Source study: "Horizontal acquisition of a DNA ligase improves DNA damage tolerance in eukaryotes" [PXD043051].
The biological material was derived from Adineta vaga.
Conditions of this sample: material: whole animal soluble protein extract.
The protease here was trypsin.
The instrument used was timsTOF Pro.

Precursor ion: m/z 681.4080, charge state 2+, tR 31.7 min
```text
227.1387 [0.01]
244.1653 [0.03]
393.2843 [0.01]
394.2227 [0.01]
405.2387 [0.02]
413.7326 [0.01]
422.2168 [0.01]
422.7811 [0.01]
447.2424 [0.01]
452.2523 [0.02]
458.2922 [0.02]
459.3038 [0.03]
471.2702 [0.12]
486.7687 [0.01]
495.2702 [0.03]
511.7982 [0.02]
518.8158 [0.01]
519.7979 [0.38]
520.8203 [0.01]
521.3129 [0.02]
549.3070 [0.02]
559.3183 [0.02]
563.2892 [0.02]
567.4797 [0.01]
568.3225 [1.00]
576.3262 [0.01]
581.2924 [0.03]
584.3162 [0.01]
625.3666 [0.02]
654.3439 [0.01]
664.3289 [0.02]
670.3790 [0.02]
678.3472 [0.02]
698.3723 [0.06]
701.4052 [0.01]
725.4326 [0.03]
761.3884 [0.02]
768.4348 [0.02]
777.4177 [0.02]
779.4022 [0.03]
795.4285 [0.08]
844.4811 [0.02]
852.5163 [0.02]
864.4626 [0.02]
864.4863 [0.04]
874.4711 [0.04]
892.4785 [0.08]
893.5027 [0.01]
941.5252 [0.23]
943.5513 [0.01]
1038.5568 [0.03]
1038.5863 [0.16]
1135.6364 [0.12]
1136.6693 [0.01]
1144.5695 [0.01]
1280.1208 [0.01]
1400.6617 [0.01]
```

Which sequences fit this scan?
LLPPPEKETLPK, probability 99%

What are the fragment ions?
227.14 → y2-NH3
244.17 → y2
413.73 → y7-H2O++
452.25 → internal PPEK
458.29 → y4
471.27 → y8++
519.80 → y9++
549.31 → internal PPPEK
559.32 → y10-H2O++
568.32 → y10++
581.29 → internal PPEKE
678.35 → internal PPPEKE
698.37 → internal PEKETL
844.48 → y7
941.53 → y8
1038.59 → y9
1135.64 → y10

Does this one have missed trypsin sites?
The chain stayed uncut after K7, which makes 1.